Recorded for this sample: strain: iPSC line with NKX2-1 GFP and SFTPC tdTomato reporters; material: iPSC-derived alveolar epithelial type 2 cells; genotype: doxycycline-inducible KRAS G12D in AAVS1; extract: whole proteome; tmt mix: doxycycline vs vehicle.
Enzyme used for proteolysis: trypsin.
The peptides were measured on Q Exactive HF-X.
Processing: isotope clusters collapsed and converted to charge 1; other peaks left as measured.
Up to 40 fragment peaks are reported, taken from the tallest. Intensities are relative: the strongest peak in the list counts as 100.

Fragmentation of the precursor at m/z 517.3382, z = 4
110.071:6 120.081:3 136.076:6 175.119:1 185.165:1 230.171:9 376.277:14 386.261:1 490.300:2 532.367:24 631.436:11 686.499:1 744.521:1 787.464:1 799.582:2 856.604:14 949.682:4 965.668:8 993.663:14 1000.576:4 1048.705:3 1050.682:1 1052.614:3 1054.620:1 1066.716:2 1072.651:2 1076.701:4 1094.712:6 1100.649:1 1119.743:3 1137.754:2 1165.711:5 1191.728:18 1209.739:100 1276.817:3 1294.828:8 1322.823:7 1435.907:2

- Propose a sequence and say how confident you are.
  [TMT6plex]-VK[TMT6plex]LGHTDILVGVK[TMT6plex] (confident)

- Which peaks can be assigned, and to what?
  - immonium H, 110.07
- tag ion, 230.17
- y1, 376.28
- y3, 532.37
- y4, 631.44
- b2, 686.50
- y5, 744.52
- b3, 799.58
- b4, 856.60
- a5, 965.67
- b5, 993.66
- a6, 1066.72
- b6-H2O, 1076.70
- b6, 1094.71
- b7-H2O, 1191.73
- b7, 1209.74
- a8, 1294.83
- b8, 1322.82
- b9, 1435.91

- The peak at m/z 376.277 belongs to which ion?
  The signal at m/z 376.277 is annotated y1: the last residue (K), charge 1+.

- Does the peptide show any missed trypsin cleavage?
  Yes, 1: after K2.

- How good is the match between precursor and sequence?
  Compared with the calculated m/z (517.3381), the error amounts to +0.2 ppm.